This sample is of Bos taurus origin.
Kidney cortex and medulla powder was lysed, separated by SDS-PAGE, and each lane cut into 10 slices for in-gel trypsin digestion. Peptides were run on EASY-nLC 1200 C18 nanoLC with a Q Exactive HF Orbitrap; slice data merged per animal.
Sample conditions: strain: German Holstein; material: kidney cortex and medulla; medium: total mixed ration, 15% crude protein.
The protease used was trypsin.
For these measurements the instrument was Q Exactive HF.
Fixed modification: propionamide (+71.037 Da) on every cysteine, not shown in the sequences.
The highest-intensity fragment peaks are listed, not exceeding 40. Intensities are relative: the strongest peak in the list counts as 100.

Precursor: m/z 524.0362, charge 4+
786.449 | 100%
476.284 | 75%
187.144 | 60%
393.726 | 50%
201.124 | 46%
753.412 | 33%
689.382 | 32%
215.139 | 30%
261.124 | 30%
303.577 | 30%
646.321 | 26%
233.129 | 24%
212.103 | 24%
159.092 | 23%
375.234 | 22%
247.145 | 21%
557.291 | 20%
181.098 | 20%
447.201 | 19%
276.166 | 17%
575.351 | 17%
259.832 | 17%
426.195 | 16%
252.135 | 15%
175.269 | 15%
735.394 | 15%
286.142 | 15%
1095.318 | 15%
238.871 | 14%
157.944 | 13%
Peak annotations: y7 786.449; y4 476.284; a2 187.144; y7 2+ 393.726; int. VT 201.124; b8 753.412; b2 215.139; int. PN 212.103; y3 375.234; b6 557.291; y2 276.166; y5 575.351; b8-H2O 735.394
First choice: TLLGDGPVVADPTAPNVTVTR
Certainty: 90%
Next best: nothing close
Intensity explained: 60%
Bond coverage: 8 of 20
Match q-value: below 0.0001
Observed mass: 2092.116 Da
Order taken from the database: T1-L2, L3-G6, P7-V8, V9-A14, P15-N16, T20-R21